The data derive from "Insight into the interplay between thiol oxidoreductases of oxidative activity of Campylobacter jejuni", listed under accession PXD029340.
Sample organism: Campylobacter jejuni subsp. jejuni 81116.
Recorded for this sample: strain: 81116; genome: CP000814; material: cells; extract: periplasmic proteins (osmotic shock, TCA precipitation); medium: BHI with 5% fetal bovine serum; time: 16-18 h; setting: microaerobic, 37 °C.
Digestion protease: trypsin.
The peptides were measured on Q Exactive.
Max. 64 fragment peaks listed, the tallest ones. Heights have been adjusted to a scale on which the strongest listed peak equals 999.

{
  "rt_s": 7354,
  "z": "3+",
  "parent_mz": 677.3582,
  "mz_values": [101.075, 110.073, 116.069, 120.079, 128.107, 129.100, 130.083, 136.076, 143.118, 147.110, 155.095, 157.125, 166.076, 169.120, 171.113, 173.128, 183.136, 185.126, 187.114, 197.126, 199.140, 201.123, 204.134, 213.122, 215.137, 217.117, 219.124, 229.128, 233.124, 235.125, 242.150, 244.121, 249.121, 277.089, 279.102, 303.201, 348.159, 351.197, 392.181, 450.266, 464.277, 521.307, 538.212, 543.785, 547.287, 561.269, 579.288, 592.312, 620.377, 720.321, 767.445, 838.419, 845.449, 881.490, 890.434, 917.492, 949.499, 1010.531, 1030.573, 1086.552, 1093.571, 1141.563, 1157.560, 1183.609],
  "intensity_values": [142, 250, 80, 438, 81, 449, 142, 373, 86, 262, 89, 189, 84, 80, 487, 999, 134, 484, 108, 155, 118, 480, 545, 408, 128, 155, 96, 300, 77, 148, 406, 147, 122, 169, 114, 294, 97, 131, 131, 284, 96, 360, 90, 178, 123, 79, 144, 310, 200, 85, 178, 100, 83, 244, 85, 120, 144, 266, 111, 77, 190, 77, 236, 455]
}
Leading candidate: IGALYDLTPHNEIELGFK
Reliability: good, 90%
Lower-ranked matches: none
Mods: none; Intensity explained: 28%; Bonds covered: 8 of 17; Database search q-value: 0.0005; Order not shown by the fragments: I1-G2, Y5-T8, N11-L15, G16-F17
What each peak is: 110.073 = imm(H) | 120.079 = imm(F) | 136.076 = imm(Y) | 143.118 = a_2 | 147.110 = y_1 | 171.113 = b_2 | 242.150 = b_3 | 351.197 = y_3 | 392.181 = internal LYD | 543.785 = y_9++ | 592.312 = y_10++ | 838.419 = y_14++ | 949.499 = y_8 | 1086.552 = y_9 | 1183.609 = y_10